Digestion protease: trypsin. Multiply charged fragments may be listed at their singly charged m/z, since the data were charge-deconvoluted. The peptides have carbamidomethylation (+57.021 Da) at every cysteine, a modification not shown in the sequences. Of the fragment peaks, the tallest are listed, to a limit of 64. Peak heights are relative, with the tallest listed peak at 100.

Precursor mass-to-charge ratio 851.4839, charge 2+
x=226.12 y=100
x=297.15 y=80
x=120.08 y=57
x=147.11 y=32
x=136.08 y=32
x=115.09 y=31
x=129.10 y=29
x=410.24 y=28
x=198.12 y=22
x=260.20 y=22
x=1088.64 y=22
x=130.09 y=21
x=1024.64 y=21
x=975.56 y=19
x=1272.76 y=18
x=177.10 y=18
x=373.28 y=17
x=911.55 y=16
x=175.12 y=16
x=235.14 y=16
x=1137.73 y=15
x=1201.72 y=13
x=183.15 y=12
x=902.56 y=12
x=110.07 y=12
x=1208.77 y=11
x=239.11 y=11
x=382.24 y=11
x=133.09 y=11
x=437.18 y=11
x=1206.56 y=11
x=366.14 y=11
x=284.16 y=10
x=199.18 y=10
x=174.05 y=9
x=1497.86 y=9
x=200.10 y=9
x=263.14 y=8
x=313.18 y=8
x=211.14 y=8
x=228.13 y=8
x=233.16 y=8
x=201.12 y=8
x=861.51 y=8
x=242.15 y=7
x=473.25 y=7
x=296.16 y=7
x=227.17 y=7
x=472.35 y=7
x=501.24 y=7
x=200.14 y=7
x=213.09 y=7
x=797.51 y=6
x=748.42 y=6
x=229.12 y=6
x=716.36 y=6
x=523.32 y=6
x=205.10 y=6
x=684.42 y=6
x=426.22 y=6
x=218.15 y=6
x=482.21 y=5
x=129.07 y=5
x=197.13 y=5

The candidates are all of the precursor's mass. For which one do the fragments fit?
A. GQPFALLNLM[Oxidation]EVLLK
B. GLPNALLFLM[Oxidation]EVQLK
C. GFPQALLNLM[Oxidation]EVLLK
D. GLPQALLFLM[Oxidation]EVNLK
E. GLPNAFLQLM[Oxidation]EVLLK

It's C: GFPQALLNLM[Oxidation]EVLLK. In terms of matched b and y ions, the counts are 11 for A, 2 for B, 13 for C, 2 for D and 6 for E.

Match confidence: very high
Annotation:
m/z 120.08: imm F
m/z 129.10: y1-H2O
m/z 130.09: y1-NH3
m/z 147.11: y1
m/z 177.10: a2
m/z 205.10: b2
m/z 260.20: y2
m/z 297.15: int. PQA
m/z 313.18: int. QAL
m/z 373.28: y3
m/z 410.24: int. PQAL
m/z 472.35: y4
m/z 473.25: a5
m/z 501.24: b5
m/z 748.42: y6
m/z 797.51: y7-CH4SO
m/z 861.51: y7
m/z 911.55: y8-CH4SO
m/z 975.56: y8
m/z 1024.64: y9-CH4SO
m/z 1088.64: y9
m/z 1137.73: y10-CH4SO
m/z 1201.72: y10
m/z 1272.76: y11
m/z 1497.86: y13